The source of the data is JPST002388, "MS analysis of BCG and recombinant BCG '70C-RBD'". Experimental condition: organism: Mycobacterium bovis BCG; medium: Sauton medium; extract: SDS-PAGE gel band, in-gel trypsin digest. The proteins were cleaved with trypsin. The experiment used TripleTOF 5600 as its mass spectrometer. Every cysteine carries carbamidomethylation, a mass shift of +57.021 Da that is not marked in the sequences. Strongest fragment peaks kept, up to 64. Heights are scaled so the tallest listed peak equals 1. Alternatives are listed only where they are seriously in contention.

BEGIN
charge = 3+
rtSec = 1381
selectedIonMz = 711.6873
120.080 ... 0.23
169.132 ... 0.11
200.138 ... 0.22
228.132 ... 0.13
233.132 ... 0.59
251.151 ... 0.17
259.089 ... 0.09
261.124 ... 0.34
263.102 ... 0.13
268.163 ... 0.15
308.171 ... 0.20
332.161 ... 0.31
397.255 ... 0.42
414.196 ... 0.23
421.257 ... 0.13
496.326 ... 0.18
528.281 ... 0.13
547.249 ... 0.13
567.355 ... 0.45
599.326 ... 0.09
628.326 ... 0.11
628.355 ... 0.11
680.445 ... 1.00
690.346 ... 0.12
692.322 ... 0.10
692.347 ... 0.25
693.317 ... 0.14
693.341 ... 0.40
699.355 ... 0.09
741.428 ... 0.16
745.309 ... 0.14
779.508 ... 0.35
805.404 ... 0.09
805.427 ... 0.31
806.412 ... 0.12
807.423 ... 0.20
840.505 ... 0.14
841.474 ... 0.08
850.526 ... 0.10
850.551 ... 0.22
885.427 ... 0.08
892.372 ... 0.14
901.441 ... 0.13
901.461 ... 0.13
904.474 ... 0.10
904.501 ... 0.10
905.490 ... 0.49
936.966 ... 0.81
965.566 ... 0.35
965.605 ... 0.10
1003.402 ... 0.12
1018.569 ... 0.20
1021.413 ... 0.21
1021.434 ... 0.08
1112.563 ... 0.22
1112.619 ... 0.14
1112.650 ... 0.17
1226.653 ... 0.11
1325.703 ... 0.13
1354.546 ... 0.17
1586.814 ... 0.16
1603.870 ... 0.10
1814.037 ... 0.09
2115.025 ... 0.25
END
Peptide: M(ox)IANTSEEEFDAVIAVHLK (99%)
Molecular formula: C93H149N23O32S
Precursor mass error: -2.8 ppm
Bonds covered: 12 of 18
Measured neutral mass: 2132.040 Da
Fragment ions: 397.255 (y(3)); 496.326 (y(4)); 567.355 (y(5)); 680.445 (y(6)); 779.508 (y(7)); 850.551 (y(8)); 965.566 (y(9)); 1112.650 (y(10)); 1586.814 (y(14)); 901.461 (y(16)²⁺); 936.966 (y(17)²⁺); 261.124 (b(2)); 332.161 (b(3)); 547.249 (b(5)); 892.372 (b(8)); 1021.413 (b(9)); 1354.546 (b(12)); 268.163 (b(3)-CH4SO); 745.309 (b(7)-H2O); 1003.402 (b(9)-H2O); 233.132 (a(2)); 690.346 (parent-CH4SO³⁺); 251.151 (int(HL)); 259.089 (int(EE)); 263.102 (int(FD)); 308.171 (int(AVH)); 421.257 (int(IAVH)); 120.080 (imm(F))
Apparently also in the isolation window: NIDALATDGQLIVIGM(ox)QGGVK, 3+, precursor 710.38. Ions: 228.132 (b(2)); 414.196 (b(4)); 692.347 (y(7)); 805.427 (y(8)); 904.501 (y(9)); 1112.563 (b(11))